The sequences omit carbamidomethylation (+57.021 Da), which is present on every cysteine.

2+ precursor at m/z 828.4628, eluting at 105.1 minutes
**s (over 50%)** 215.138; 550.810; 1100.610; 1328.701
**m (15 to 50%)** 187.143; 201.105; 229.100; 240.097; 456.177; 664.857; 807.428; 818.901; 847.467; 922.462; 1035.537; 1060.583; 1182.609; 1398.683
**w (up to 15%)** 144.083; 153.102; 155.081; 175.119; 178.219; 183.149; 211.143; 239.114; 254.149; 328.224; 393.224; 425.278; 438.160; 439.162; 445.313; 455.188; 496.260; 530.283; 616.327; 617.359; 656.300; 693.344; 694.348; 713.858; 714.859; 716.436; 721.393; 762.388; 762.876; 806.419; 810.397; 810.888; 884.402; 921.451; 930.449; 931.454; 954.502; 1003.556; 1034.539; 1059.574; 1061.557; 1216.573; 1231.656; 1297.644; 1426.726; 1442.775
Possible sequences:
#1 TLLPMPGVMVGDIGKK - 99%
PTMs: none | Precursor error: -2.4 ppm | Explained intensity: 55% | Cleavages seen: 9 of 15 | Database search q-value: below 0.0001 | From protein: Peroxisomal acyl-coenzyme A oxidase 3 (ACOX3, O15254) | Protein positions: 235-250 | Organism: Homo sapiens | Precursor neutral mass: 1654.911 Da | Residues the ladder does not order: T1-L2, G7-V8, G11-D12, I13-K16
Assigned peaks:
y11	1100.610
y13	1328.701
b2	215.138
y11++	550.810
a2	187.143
int(PM-CO)	201.105
int(PM)	229.100
y8	847.467
y13++	664.857
y4	445.313
y6	617.359
b3	328.224
y14++	721.393
int(PGV)	254.149
y10	1003.556
y12	1231.656
y12++	616.327
y7	716.436
int(PG)	155.081
b4	425.278
int(LP)	211.143
int(LP-CO)	183.149
Looks chimeric with: QQTDFLDIYHAFR (2+, m/z 827.40): y1 175.119, y3 393.224, y4 530.283, y5 693.344, y7 921.451, y8 1034.539

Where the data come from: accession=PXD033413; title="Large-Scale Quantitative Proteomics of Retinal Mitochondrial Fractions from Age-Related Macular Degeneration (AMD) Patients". Species sampled: Homo sapiens. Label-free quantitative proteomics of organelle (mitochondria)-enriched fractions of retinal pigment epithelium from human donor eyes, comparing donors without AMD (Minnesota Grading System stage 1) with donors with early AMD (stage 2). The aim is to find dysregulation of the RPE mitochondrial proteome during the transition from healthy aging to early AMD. Recorded for this sample: material: retinal pigment epithelium, organelle-enriched fraction; clinical group: early AMD (Minnesota Grading System stage 2). The proteins underwent trypsin digestion. Instrument used: Orbitrap Fusion Lumos.